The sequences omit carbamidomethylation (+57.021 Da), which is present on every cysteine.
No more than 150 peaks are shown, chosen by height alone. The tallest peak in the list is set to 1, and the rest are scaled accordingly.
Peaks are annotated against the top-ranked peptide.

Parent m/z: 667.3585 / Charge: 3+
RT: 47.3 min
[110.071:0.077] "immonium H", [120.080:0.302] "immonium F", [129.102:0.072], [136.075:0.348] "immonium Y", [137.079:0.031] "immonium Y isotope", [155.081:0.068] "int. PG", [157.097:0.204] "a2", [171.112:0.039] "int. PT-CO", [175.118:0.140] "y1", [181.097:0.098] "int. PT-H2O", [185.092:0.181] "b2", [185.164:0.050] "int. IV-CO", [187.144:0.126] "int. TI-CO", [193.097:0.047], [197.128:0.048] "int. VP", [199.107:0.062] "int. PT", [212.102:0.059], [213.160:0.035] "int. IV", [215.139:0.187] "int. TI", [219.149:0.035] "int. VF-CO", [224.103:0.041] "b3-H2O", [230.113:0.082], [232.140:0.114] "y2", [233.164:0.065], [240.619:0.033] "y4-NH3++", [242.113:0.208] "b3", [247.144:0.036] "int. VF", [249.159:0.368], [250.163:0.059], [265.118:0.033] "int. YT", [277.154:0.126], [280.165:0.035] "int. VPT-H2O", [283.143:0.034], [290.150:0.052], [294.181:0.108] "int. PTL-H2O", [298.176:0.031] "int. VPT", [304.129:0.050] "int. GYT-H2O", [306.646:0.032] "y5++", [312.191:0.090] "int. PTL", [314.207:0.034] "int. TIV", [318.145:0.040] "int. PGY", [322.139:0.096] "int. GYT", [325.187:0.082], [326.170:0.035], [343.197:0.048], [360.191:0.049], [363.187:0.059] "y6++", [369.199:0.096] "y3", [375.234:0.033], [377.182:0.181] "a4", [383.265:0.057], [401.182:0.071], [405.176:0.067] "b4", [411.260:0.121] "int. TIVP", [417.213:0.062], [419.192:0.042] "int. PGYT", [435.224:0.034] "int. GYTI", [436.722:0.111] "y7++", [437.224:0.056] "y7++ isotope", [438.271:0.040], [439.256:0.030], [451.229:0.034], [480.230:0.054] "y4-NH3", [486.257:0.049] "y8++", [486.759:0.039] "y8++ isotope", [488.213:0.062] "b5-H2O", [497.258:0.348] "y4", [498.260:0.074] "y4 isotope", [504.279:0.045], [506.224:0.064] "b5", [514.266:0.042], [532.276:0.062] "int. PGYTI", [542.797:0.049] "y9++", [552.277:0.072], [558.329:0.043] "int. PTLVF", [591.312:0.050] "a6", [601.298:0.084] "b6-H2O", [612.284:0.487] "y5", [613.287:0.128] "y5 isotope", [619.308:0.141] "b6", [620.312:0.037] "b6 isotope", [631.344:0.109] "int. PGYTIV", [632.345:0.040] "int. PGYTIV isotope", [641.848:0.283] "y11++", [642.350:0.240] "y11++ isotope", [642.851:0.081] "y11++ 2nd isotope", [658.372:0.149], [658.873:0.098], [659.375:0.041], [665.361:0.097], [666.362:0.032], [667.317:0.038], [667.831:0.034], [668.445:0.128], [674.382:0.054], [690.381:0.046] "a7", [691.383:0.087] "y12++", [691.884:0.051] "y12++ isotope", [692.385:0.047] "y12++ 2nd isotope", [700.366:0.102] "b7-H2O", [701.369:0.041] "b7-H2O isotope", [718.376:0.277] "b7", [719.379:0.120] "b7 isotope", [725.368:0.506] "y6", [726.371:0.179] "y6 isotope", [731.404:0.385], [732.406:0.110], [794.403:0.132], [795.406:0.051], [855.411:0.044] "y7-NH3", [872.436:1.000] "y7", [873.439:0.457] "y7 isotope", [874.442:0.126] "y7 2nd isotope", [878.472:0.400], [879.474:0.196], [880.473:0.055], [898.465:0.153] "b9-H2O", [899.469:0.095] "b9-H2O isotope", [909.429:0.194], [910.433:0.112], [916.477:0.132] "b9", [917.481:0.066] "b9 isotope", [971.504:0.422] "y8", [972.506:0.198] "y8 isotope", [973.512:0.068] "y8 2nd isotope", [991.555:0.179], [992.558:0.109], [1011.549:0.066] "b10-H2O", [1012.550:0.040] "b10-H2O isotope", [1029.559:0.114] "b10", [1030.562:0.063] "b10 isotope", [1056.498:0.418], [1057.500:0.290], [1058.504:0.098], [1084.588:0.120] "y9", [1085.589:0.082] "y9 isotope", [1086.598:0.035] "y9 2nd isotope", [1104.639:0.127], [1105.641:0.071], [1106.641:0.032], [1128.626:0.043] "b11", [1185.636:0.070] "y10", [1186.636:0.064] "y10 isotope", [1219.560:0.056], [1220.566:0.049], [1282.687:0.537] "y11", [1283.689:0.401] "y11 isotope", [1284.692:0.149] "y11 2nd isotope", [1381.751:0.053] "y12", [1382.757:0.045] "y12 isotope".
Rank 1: SPGYTIVPTLVFIDQHGR
Match confidence: 99%
Molecular formula: C92H142N24O26; Matched intensity: 70%; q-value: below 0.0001; Species: Prevotella intermedia
Probable co-eluting peptide: QTLLFGGLESIR, 2+, precursor 667.38. Ions: b2 230.11, b3 343.20, y3 375.23, y4 504.28, y6 674.38, y7 731.40, y8 878.47, y9 991.56, y10 1104.64

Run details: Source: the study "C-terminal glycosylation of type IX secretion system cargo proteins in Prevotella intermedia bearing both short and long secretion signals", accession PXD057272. Sample: Prevotella intermedia ATCC 25611 = DSM 20706. Conditions of this sample: strain: ATCC 25611; medium: brain-heart infusion and tryptic soy broth with hemin, vitamin K and cysteine; time: 24 h growth. Enzyme: trypsin. The instrument used was Orbitrap Fusion Lumos.